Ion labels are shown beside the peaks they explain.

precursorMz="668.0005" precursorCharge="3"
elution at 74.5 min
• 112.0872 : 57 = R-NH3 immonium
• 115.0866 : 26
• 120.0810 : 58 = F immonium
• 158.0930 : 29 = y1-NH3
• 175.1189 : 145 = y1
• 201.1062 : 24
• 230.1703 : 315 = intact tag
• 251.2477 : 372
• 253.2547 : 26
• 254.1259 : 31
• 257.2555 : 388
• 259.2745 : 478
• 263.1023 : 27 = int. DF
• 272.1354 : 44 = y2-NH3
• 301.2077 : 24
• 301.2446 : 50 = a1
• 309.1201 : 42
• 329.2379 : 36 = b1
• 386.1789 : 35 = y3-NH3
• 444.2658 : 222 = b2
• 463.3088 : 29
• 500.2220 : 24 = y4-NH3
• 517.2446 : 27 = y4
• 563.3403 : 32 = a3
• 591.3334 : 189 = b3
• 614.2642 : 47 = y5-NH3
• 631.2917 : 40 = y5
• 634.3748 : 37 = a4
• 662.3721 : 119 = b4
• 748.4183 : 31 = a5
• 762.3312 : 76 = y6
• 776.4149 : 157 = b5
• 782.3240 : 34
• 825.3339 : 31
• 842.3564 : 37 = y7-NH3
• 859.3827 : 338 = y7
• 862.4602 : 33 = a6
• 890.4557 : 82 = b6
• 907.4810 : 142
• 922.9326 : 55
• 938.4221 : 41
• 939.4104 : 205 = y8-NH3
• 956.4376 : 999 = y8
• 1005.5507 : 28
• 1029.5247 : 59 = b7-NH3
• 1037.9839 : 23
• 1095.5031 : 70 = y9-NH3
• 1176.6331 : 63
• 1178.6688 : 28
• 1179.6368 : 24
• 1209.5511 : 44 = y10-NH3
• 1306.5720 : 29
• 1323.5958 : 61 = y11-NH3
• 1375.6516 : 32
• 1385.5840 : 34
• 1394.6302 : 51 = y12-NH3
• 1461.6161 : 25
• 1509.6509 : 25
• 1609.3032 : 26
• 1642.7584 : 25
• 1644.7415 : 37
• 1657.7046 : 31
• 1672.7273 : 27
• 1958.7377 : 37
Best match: (+229.16)-VDFANNRPPMNNNNR
Match probability: 99%
Not ruled out: none close
Modifications: a TMT 6/10/11-plex tag on the N-terminus
Chemical formula: C80[13C]4H133N28[15N]O26S
Calculated mass: 2000.9802 Da
Error: -0.3 ppm
Intensity explained: 63%
Taxon: Mytilus galloprovincialis
Residues the ladder does not order: none

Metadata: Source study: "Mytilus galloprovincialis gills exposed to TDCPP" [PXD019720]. Material from Mytilus galloprovincialis was analysed. Recorded for this sample: run type: fraction series; material: gills; mixed conditions: control, solvent control (acetone) and TDCPP 10 µg/L at 7 and 28 days; extract: high pH reversed-phase peptide fraction; fraction: fraction 6. Protein digestion was performed with trypsin. For these measurements the instrument was LTQ Orbitrap Elite.